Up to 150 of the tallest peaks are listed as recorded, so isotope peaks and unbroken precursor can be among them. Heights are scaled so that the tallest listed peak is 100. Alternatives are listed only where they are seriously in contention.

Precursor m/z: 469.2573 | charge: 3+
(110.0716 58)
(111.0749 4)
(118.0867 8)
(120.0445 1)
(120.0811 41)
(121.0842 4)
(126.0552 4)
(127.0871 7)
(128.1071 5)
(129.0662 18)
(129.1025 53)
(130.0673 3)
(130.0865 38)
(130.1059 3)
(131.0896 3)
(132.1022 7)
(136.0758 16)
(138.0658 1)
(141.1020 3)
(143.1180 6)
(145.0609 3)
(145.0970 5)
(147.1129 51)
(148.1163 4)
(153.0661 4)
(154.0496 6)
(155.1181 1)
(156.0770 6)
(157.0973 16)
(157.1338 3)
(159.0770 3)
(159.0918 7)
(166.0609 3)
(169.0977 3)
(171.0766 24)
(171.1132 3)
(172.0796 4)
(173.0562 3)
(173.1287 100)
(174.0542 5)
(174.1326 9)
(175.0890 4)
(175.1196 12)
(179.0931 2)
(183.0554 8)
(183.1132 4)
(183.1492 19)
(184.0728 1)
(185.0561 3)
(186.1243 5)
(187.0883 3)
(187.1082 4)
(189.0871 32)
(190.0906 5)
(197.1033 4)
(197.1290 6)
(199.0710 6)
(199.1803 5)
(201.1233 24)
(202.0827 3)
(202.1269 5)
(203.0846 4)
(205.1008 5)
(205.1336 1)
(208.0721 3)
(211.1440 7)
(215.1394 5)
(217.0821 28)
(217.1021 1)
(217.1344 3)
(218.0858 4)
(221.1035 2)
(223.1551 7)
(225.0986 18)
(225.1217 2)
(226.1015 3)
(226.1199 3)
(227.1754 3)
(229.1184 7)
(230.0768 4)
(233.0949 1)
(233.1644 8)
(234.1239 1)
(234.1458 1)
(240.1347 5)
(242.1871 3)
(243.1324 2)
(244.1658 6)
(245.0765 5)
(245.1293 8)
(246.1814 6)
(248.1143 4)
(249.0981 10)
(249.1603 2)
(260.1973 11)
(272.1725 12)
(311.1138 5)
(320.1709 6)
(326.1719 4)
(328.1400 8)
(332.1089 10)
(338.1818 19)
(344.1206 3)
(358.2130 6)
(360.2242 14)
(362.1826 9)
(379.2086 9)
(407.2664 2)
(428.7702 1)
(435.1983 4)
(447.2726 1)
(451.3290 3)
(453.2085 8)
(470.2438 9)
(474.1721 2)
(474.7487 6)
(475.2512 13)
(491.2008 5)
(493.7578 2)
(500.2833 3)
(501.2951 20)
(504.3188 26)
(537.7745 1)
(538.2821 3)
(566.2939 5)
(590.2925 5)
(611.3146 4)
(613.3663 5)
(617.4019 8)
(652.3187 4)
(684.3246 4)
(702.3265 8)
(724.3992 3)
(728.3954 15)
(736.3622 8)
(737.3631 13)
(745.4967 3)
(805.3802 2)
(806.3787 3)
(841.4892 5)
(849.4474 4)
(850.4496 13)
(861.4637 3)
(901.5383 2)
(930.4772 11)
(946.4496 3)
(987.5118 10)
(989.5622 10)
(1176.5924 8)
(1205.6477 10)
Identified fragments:
* 173.1287 = a2+
* 129.1025 = y1-H2O+
* 147.1129 = y1+
* 120.0811 = imm F
* 130.0865 = y1-NH3+
* 504.3188 = y4+
* 201.1233 = b2+
* 260.1973 = y2+
* 332.1089 = int. SED
* 1205.6477 = y10+
* 989.5622 = y8+
* 174.1326 = a2+ 13C
* 617.4019 = y5+
* 358.2130 = int. LPF
* 202.1269 = b2+ 13C
* 183.1132 = b2-H2O+
* 121.0842 = imm F 13C
* 148.1163 = y1+ 13C
* 130.1059 = y1-H2O+ 13C
* 242.1871 = y2-H2O+
* 131.0896 = y1-NH3+ 13C
* 745.4967 = y6+
* 407.2664 = y3+
* 428.7702 = y7-H2O++
Candidates, best first:
  SLSEDEKLPFIK	0.99
Mods: none
Elemental formula: C64H104N14O21
Theoretical neutral mass: 1404.7500 Da
Precursor mass error: +0.0 ppm
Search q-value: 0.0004
Observed mass: 1404.750 Da
Residues the ladder does not order: S1-L2, S3-E4, D5-E6

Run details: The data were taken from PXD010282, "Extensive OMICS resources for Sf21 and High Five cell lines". Species listed for the study: Spodoptera frugiperda and Trichoplusia ni. Sample conditions: strain: Sf21; material: cells; extract: tryptic peptides, high pH reversed-phase prefractionated; method: MaxQuant Andromeda peak list, HCD FTMS. Proteins were cut into peptides with trypsin. Charge deconvolution was applied to those fragments whose charge was readable.